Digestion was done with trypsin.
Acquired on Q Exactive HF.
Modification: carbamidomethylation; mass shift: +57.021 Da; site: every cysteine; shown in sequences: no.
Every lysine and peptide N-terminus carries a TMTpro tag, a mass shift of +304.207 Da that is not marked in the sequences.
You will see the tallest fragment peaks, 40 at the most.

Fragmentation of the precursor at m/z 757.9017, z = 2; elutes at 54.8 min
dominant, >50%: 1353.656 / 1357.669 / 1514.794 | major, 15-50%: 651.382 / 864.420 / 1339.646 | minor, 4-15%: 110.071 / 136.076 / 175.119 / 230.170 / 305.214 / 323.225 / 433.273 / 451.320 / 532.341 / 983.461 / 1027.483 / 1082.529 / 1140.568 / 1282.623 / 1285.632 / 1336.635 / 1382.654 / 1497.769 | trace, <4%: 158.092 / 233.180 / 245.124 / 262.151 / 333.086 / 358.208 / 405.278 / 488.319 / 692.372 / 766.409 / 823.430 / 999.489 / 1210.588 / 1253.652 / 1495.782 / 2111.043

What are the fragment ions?
immonium Y (136.076); y1-17 (158.092); y1 (175.119); y2-17 (245.124); y2 (262.151); intact tag (305.214); internal CGD (333.086); y3-17 (358.208); a1 (405.278); b1 (433.273); y4 (488.319); b2 (532.341); y5 (651.382); b3 (692.372); y6 (766.409); y7 (823.430); b5 (864.420); y8 (983.461); a6 (999.489); b6 (1027.483); y9 (1082.529); b7 (1140.568); b8 (1253.652); parent (1514.794)

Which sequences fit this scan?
{"QVCGDYLLSR": "99%"}